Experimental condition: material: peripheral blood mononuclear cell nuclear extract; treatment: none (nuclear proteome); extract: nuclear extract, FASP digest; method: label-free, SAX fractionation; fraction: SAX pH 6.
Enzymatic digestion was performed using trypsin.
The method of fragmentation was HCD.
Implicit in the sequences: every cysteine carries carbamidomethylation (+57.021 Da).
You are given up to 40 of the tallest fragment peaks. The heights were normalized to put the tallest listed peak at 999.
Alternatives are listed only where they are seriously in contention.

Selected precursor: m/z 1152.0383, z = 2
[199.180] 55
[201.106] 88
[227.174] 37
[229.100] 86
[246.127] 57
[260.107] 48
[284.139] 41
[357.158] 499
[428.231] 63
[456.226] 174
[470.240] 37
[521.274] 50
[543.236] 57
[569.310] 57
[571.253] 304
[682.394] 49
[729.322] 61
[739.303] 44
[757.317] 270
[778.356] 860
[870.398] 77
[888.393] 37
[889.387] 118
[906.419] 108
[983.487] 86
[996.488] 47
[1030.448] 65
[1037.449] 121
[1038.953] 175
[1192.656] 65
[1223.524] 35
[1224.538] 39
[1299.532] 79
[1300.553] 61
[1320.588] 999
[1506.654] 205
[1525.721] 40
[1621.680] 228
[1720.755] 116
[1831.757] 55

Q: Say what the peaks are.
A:
521.27 y4
778.36 y6 +PC
906.42 y7 +Q
1037.45 y8 +M
1223.52 y9 +W
1320.59 y10 +P
1506.65 y12 +GE
1621.68 y13 +D
1720.76 y14 +V
1038.95 y17(2+) +PMQ
227.17 b2 +LL
682.39 b6
983.49 b9 +DGE
1525.72 b13
889.39 y7-NH3
1030.45 y17-NH3(2+)
199.18 a2
201.11 int. PM-CO
229.10 int. PM
260.11 int. MQ
284.14 int. PW
357.16 int. PMQ
456.23 int. PMQV
470.24 int. LPMQ
543.24 int. PWMQ
571.25 int. PMQVD

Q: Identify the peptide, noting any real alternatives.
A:
1. LLPMQVDGEPWMQPCCTIK [0.99]

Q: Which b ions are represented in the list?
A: b2, b6, b9 and b13.

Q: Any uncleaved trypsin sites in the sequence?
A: Missed cleavages: none.